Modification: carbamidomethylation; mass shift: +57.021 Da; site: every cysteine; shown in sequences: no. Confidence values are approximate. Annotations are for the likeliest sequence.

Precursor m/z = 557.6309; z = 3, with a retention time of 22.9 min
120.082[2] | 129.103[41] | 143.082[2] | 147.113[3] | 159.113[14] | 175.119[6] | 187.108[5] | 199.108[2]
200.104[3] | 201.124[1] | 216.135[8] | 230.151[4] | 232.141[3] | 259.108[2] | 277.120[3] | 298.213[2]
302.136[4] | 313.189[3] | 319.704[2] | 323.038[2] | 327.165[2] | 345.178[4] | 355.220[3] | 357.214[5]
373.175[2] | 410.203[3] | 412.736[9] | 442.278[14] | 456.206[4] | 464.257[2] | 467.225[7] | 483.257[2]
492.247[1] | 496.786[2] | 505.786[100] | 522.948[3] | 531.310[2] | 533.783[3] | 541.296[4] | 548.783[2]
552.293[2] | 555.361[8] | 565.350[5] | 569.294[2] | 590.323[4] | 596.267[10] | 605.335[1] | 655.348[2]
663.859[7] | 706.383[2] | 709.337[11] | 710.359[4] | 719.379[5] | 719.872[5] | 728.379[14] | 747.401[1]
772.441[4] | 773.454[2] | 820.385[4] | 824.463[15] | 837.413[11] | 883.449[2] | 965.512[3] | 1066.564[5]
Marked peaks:
m/z 175.12: y1 +R
m/z 467.23: y3 +YE
m/z 596.27: y4 +E
m/z 837.41: y6 +QI
m/z 965.51: y7 +K
m/z 483.26: y7 2+
m/z 1066.56: y8 +T
m/z 533.78: y8 2+
m/z 590.32: y9 2+ +L
m/z 663.86: y10 2+ +F
m/z 728.38: y11 2+ +E
m/z 216.14: b2 +SK
m/z 345.18: b3 +E
m/z 492.25: b4 +F
m/z 605.34: b5 +L
m/z 706.38: b6 +T
m/z 820.39: y6-NH3
m/z 410.20: y6-H2O 2+
m/z 655.35: y10-NH3 2+
m/z 719.38: y11-H2O 2+
m/z 719.87: y11-NH3 2+
m/z 199.11: b2-NH3
m/z 327.17: b3-H2O
m/z 120.08: F immonium
Likeliest peptide: SKEFLTKQIEYER (99%)
Modifications: none; Formula: C75H119N19O24; Precursor error: +2.0 ppm; Cleavages seen: 9 of 12; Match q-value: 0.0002; From protein: Cyclic GMP-AMP synthase (CGAS, Q8N884); Protein's organism: Homo sapiens; Stretches of unproven order: S1-K2, Q8-I9, Y11-E12

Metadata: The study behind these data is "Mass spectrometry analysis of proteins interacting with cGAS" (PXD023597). Material from Homo sapiens was analysed. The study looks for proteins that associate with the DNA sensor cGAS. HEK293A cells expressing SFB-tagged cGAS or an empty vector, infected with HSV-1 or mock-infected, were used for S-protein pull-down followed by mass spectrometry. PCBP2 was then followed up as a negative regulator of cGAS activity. The enzyme used for digestion was trypsin. Acquisition details: instrument LTQ Orbitrap Elite, fragmentation HCD.